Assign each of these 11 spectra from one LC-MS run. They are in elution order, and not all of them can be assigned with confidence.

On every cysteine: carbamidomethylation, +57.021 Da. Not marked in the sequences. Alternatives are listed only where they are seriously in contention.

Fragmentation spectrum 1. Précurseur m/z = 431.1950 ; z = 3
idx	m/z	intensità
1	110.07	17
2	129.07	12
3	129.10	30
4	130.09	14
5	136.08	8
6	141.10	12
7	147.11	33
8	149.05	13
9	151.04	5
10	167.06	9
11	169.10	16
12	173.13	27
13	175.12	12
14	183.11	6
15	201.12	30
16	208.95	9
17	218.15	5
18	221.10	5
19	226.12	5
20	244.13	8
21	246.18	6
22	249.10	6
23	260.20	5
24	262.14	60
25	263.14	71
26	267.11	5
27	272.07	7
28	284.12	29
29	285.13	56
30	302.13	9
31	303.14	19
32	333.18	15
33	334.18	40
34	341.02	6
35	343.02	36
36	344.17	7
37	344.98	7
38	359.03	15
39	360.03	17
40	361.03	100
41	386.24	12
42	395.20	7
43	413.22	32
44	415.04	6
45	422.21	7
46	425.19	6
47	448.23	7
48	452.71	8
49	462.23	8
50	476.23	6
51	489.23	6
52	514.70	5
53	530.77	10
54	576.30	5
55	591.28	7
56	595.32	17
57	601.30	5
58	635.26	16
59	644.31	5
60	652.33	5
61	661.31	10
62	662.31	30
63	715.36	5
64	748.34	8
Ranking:
1) QCVDHYNEVK: 80%
2) anything else: 20%
Ions assigned:
147.11 → y(1) +K
246.18 → y(2) +V
652.33 → y(5) +YNE
395.20 → y(6)++ +H
452.71 → y(7)++ +D
129.10 → y(1)-H2O
130.09 → y(1)-NH3
272.07 → b(2)-NH3
514.70 → b(8)-H2O++
425.19 → precursor-H2O+++
110.07 → immonium H
136.08 → immonium Y

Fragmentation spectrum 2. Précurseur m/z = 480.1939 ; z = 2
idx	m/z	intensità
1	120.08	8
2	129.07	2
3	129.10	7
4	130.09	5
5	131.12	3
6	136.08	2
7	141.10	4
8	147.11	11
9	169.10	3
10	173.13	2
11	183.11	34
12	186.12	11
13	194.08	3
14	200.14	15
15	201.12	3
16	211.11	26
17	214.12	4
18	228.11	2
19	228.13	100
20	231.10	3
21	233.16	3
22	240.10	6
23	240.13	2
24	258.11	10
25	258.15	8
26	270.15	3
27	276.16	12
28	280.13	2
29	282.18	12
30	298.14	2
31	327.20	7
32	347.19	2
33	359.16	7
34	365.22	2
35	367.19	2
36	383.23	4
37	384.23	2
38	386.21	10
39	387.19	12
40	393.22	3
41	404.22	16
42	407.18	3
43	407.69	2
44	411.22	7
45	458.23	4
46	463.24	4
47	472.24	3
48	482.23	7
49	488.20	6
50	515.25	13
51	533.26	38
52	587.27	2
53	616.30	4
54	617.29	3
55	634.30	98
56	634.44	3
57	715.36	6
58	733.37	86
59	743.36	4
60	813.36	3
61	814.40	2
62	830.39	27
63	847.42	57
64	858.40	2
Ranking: unassigned
A peptide near this m/z would explain some peaks: LNVTEQEK [z=2] - y(1) 147.11, b(2) 228.13, y(2) 276.16, b(3) 327.20, y(3) 404.22, y(4) 533.26, y(5) 634.30, y(6) 733.37, y(7) 847.42

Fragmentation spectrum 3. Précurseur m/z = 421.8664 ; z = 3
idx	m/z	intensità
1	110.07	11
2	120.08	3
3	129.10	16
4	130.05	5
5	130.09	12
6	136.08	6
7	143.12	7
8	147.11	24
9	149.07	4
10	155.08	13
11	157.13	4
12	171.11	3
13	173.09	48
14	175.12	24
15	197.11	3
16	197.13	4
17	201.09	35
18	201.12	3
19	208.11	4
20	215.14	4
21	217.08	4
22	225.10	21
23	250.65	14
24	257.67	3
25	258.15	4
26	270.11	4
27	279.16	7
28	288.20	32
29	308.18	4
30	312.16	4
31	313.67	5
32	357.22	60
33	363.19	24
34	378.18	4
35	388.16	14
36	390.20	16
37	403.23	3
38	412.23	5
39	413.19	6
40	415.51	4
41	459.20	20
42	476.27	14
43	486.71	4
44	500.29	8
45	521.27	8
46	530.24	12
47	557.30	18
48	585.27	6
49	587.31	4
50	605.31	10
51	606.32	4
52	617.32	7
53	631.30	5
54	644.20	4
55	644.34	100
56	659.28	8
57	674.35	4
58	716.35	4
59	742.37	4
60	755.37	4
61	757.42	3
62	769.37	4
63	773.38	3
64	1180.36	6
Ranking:
1) SHYAAEEISEK: 99%
Formula: C54H82N14O21
Ions assigned:
147.11 → y(1) +K
363.19 → y(3) +SE
476.27 → y(4) +I
605.31 → y(5) +E
225.10 → b(2) +SH
388.16 → b(3) +Y
459.20 → b(4) +A
530.24 → b(5) +A
659.28 → b(6) +E
129.10 → y(1)-H2O
130.09 → y(1)-NH3
258.15 → y(2)-H2O
173.09 → y(3)-H2O++
587.31 → y(5)-H2O
716.35 → y(6)-H2O
197.11 → a(2)
110.07 → immonium H
136.08 → immonium Y
Probable co-eluting peptide: AESGPDLR [z=2] - y(1) 175.12, b(2) 201.09, y(2) 288.20, y(4) 500.29, y(5) 557.30, y(6) 644.34, y(7) 773.38

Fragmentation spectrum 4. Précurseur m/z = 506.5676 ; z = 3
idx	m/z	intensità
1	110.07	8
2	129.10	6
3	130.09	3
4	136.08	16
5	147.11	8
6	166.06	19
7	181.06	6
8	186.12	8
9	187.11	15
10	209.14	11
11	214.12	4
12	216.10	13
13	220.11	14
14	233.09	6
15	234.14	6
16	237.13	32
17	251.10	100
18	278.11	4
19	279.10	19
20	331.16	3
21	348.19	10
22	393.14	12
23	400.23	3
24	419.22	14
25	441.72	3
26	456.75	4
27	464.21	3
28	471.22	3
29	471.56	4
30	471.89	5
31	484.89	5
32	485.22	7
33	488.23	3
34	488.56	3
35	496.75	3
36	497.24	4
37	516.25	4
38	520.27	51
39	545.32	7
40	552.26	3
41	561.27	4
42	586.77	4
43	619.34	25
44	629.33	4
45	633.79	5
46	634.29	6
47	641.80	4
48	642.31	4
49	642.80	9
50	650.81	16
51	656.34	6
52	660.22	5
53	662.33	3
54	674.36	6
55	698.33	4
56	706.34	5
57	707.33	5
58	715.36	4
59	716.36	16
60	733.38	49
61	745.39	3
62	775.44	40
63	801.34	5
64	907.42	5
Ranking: unknown
A peptide near this m/z would explain some peaks: DYNVTANSK [z=2] - y(1) 147.11, y(2) 234.14, b(2) 279.10, y(3) 348.19, b(3) 393.14, y(4) 419.22, y(5) 520.27, y(6) 619.34, y(7) 733.38

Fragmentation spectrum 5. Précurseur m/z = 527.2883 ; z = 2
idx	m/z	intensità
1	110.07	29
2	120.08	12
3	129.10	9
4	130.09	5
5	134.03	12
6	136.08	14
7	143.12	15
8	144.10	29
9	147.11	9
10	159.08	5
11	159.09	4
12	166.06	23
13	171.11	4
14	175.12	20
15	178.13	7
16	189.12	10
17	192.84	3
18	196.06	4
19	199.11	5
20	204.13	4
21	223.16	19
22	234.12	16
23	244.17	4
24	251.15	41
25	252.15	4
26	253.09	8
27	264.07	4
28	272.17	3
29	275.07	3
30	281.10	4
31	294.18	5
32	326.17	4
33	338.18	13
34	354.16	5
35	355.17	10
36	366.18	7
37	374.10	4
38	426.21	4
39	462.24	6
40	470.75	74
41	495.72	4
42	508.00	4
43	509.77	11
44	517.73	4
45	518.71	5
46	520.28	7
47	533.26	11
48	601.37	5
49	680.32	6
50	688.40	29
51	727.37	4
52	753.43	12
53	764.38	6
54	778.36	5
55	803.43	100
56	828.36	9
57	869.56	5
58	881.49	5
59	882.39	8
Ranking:
1) LHDSLAIER: 85%
2) anything else: 15%
Formula: C45H76N14O15
Ions assigned:
175.12 → y(1) +R
601.37 → y(5)
688.40 → y(6) +S
803.43 → y(7) +D
470.75 → y(8)++ +H
251.15 → b(2) +LH
366.18 → b(3) +D
462.24 → y(8)-NH3++
223.16 → a(2)
338.18 → a(3)
253.09 → int(HD)
110.07 → immonium H

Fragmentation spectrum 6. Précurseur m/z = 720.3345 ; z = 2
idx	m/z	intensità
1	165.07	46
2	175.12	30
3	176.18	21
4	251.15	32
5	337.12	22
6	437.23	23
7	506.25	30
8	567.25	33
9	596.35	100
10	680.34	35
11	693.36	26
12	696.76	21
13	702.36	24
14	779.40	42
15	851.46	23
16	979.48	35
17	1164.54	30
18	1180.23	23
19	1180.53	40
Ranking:
1) M[Oxidation]QGQEAVLAM[Oxidation]SSR: 90%
Formula: C56H98N18O22S2
Ions assigned:
175.12 → y(1) +R
567.25 → y(5)
680.34 → y(6) +L
779.40 → y(7) +V
979.48 → y(9) +EA
1164.54 → y(11) +GQ

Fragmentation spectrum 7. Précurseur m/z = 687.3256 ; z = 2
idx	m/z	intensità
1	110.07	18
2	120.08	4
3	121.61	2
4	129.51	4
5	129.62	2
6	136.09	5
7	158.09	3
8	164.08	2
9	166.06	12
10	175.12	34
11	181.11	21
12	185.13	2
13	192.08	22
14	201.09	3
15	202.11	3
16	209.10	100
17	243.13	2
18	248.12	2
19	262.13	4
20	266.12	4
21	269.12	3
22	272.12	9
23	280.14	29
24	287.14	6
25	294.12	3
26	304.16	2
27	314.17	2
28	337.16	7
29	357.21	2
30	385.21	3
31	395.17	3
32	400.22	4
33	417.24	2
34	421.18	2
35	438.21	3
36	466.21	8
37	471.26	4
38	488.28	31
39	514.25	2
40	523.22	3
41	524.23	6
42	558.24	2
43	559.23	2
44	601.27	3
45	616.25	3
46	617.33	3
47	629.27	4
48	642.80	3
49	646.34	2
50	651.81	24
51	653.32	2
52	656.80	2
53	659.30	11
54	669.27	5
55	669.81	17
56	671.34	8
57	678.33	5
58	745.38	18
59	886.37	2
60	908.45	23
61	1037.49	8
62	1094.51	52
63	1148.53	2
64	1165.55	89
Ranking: not identified

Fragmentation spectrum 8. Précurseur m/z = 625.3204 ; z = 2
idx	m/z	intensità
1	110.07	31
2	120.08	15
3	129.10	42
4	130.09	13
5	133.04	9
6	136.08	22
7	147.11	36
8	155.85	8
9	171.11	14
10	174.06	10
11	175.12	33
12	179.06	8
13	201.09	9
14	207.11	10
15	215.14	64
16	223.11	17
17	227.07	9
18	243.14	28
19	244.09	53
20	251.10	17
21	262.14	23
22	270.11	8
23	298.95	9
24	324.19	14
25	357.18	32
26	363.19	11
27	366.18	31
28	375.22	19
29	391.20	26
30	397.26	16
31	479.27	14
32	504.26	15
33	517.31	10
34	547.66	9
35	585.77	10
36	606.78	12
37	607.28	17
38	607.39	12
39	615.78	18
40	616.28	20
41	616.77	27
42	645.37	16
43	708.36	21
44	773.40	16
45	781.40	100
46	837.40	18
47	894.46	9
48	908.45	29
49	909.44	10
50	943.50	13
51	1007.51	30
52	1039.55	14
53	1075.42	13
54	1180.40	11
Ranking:
1) EIVAESDVM[Oxidation]LK: 80%
2) anything else: 20%
Ions assigned:
147.11 → y(1) +K
708.36 → y(6)
837.40 → y(7) +E
908.45 → y(8) +A
1007.51 → y(9) +V
504.26 → y(9)++
243.14 → b(2) +EI
129.10 → y(1)-H2O
130.09 → y(1)-NH3
773.40 → y(7)-CH4SO
324.19 → b(3)-H2O
215.14 → a(2)

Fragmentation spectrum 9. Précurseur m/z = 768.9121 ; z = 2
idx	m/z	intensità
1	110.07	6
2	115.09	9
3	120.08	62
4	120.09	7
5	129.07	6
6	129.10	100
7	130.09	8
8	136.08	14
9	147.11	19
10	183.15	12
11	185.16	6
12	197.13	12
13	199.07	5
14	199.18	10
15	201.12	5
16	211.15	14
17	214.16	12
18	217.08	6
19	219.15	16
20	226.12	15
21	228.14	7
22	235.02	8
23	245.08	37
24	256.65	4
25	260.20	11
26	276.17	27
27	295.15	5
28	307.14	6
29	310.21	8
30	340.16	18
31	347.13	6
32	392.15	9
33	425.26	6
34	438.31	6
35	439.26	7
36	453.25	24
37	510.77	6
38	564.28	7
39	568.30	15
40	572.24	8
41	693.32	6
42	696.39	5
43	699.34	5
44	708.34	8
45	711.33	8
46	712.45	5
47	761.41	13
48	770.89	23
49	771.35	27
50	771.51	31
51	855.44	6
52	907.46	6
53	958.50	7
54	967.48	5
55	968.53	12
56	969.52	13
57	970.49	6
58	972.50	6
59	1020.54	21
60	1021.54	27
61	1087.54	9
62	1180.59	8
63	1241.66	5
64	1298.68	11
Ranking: no peptide assigned

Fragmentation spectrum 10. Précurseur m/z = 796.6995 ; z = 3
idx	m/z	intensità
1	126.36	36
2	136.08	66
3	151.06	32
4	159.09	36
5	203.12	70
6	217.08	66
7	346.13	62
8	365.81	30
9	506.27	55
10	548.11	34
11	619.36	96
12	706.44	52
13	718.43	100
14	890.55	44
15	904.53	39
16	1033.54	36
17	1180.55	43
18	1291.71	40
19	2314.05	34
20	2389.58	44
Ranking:
1) MVAWSSSENM[Oxidation]SEESVVLSFPR: 35%
2) M[Oxidation]VAWSSSENMSEESVVLSFPR: 25%
3) anything else: 40%
The peaks do not settle the modification site.
Ions assigned for the first candidate:
506.27 → y(4)
619.36 → y(5) +L
718.43 → y(6) +V
904.53 → y(8) +SV
203.12 → a(2)
346.13 → int(SEE)
159.09 → immonium W

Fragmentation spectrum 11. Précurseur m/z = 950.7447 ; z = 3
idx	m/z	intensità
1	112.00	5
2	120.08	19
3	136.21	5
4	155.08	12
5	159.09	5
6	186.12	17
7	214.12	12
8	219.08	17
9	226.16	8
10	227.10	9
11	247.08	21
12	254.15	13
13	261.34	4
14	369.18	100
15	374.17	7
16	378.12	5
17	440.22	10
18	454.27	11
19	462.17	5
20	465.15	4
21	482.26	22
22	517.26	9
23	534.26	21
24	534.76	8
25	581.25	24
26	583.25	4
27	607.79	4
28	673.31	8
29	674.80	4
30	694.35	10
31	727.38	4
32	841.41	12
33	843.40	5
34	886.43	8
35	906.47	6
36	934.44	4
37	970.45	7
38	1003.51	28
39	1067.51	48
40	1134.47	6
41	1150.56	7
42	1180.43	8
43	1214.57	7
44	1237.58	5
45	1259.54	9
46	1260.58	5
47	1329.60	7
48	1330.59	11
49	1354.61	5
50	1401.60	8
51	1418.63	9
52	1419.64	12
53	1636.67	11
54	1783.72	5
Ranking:
1) DMMSEIDRDGNGTVDFPEFLGMM[Oxidation]AR: 50%
2) DMMSEIDRDGNGTVDFPEFLGM[Oxidation]MAR: 40%
The peaks do not settle the modification site.
Ions assigned for the first candidate:
581.25 → y(5)
694.35 → y(6) +L
841.41 → y(7) +F
970.45 → y(8) +E
1067.51 → y(9) +P
534.26 → y(9)++
1214.57 → y(10) +F
607.79 → y(10)++
1329.60 → y(11) +D
247.08 → b(2) +DM
378.12 → b(3) +M
465.15 → b(4) +S
1636.67 → b(15)
1783.72 → b(16) +F
517.26 → y(5)-CH4SO
1003.51 → y(9)-CH4SO
219.08 → a(2)
374.17 → int(FPE)
120.08 → immonium F

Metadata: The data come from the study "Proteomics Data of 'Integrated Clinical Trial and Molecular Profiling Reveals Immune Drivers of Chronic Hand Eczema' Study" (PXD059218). Material from Homo sapiens was analysed. Sample details: material: skin. Protease for the digest: trypsin. Fragmentation was carried out by HCD, with Orbitrap Exploris 480 as the instrument.